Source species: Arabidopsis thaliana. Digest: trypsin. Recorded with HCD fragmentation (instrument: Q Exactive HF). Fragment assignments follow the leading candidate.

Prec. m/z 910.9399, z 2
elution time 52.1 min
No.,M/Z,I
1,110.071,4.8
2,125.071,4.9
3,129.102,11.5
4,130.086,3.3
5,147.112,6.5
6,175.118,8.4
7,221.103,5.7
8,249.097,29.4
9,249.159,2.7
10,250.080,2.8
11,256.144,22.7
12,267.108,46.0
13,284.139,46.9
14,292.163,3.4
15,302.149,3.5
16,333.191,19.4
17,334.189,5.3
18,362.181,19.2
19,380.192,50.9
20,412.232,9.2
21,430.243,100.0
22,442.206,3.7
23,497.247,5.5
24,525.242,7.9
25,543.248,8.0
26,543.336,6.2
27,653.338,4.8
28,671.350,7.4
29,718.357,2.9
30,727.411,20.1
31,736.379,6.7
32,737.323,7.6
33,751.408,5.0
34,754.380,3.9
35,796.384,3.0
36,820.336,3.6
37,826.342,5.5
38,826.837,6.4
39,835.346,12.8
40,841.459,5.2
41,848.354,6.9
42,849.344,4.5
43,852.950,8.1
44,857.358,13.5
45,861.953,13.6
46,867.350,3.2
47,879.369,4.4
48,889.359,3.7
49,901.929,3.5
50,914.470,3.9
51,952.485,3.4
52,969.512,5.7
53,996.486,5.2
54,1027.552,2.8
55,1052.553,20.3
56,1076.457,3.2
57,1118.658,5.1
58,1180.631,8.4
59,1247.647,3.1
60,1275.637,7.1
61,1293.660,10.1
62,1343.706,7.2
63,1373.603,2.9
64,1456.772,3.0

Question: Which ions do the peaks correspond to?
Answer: [(147.112, "y1+"), (333.191, "y2+"), (430.243, "y3+"), (727.411, "y6+"), (841.459, "y7+"), (969.512, "y8+"), (267.108, "b2+"), (380.192, "b3+"), (671.350, "b5+"), (129.102, "y1-H2O+"), (130.086, "y1-NH3+"), (412.232, "y3-H2O+"), (952.485, "y8-NH3+"), (1052.553, "y9-H3PO4+"), (1343.706, "y11-H3PO4+"), (249.097, "b2-H2O+"), (362.181, "b3-H2O+"), (525.242, "b4-H2O+"), (653.338, "b5-H2O+"), (754.380, "b6-H3PO4+"), (996.486, "b8-H3PO4+"), (1076.457, "b8-H2O+"), (1293.660, "b11-H3PO4+"), (861.953, "precursor-H3PO4++"), (901.929, "precursor-H2O++"), (256.144, "int. PW-CO"), (284.139, "int. PW"), (292.163, "int. YK"), (110.071, "imm H")]

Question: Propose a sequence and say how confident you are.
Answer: {"EHLYKT(ph)QNPSLPWK": 0.99}

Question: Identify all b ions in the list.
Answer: b2, b3 and b5.

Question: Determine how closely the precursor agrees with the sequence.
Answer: The error is -0.3 ppm relative to the theoretical m/z of 910.9402.

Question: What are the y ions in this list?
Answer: y1, y2, y3, y6, y7 and y8.

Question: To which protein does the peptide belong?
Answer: Receptor-like protein kinase FERONIA (FER, Q9SCZ4), residues 620 to 633 (not unique: other genes encoding it, 5).